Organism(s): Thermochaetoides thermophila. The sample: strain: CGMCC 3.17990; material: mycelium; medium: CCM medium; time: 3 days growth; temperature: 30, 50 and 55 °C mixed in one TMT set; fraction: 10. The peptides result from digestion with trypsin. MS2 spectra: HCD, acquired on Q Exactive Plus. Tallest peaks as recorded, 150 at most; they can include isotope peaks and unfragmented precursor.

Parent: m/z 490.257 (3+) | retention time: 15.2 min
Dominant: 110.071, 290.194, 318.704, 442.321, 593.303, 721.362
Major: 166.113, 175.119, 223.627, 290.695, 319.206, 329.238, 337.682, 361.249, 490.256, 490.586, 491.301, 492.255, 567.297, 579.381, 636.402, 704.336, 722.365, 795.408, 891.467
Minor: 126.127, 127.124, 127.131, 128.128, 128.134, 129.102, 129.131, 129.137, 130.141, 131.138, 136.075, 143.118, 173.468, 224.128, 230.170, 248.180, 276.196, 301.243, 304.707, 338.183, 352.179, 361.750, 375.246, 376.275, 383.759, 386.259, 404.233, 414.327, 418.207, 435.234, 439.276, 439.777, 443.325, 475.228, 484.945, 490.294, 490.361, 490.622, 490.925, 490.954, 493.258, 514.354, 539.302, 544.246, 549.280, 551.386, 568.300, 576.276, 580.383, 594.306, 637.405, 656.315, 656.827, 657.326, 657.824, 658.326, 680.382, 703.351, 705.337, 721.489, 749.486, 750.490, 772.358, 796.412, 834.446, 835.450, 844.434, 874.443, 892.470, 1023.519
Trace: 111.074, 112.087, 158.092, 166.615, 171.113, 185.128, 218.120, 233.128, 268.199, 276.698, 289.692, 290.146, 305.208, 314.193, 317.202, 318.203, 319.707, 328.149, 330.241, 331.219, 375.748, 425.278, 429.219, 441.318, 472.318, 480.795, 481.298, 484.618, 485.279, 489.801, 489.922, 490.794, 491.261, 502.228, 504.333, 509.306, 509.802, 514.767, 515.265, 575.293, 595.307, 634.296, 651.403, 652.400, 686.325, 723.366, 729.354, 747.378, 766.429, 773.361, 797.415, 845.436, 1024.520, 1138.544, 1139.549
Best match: [+229.1629]-SSYIDLDDRR [secure]
PTMs: a TMT 6/10/11-plex tag on the N-terminus | Molecular formula: C59[13C]4H102N17[15N]O22 | Theoretical neutral mass: 1467.7521 Da | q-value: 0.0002 | Protein match: Uncharacterized protein (CTHT_0068150, G0SGZ9) | Protein positions: 532-541 | Measured neutral mass: 1467.749 Da | Order not shown by the fragments: L6-D7
Ion assignments:
- y1 +R, 175.119
- y2 +R, 331.219
- y2++, 166.113
- y3++ +D, 223.627
- y5++ +LD, 337.682
- b1 +[+229.1629]-S, 317.202
- b2 +S, 404.233
- b3 +Y, 567.297
- b4 +I, 680.382
- b5 +D, 795.408
- b7 +LD, 1023.519
- b8 +D, 1138.544
- y1-NH3, 158.092
- y2-NH3, 314.193
- y3-NH3, 429.219
- y4-NH3, 544.246
- y5-NH3, 657.326
- y6-NH3, 772.358
- a3, 539.302
- precursor+++, 490.256
- immonium R-NH3, 112.087
- immonium Y, 136.075
- cleaved tag, 230.170
- reporter, 126.127
- reporter, 127.124
- reporter, 127.131
- reporter, 128.128
- reporter, 128.134
- reporter, 129.131
- reporter, 129.137
- reporter, 130.141
- reporter, 131.138
- y2++ iso1, 166.615
- y3++ iso1, 224.128
- y5++ iso1, 338.183
- b3 iso1, 568.300
- y5-NH3 iso1, 658.326
- y6-NH3 iso1, 773.361
- b5 iso1, 796.412
- b5 iso2, 797.415
- b7 iso1, 1024.520
- b8 iso1, 1139.549